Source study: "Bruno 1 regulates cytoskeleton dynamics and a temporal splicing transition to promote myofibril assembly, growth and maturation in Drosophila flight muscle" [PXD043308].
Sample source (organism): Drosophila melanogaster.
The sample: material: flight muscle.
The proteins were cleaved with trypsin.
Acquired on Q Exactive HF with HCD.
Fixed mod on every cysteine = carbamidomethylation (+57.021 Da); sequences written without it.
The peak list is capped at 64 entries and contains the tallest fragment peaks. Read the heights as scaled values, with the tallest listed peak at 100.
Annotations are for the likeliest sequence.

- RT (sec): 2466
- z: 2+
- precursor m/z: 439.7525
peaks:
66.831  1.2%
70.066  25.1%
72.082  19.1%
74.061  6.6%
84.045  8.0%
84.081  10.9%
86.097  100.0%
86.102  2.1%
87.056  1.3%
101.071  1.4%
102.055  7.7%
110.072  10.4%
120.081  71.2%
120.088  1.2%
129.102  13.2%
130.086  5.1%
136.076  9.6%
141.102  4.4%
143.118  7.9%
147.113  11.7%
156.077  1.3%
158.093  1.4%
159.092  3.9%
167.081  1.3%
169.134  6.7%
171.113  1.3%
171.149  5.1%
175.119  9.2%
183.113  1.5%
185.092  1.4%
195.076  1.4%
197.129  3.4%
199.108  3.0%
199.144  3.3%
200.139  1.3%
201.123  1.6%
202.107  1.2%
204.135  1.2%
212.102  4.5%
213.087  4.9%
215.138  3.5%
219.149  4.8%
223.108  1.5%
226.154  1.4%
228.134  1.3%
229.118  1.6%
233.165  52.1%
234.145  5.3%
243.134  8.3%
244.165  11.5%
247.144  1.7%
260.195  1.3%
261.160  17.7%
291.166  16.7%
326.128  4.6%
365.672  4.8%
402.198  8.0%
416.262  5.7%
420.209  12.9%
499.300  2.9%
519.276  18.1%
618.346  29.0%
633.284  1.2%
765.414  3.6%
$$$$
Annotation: 86.097 = Imm-L/I, 120.081 = Imm-F, 233.165 = a2, 618.346 = y6, 72.082 = Imm-V, 519.276 = y5, 261.160 = b2, 291.166 = y3, 129.102 = y1-H2O, 420.209 = y4, 147.113 = y1, 84.081 = Imm-K-NH3, 84.045 = Imm-E-H2O, 402.198 = y4-H2O, 102.055 = Imm-E, 234.145 = y2, 171.149 = int(VV-CO), 130.086 = y1-NH3, 219.149 = int(FV-CO), 765.414 = y7, 199.144 = int(VV), 247.144 = int(FV), 201.123 = int(VE-CO), 229.118 = int(VE)
Putative peptide: LFVVEGSK
Reliability: high
Competing matches: none close
Monoisotopic mass: 877.4909 Da
Mass error: -0.5 ppm
Matched intensity: 72%
Bonds covered: 7 of 7
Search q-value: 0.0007
Protein: CAAX prenyl protease (ste24a, Q7K172)
Species: Drosophila melanogaster
Order not shown by the fragments: none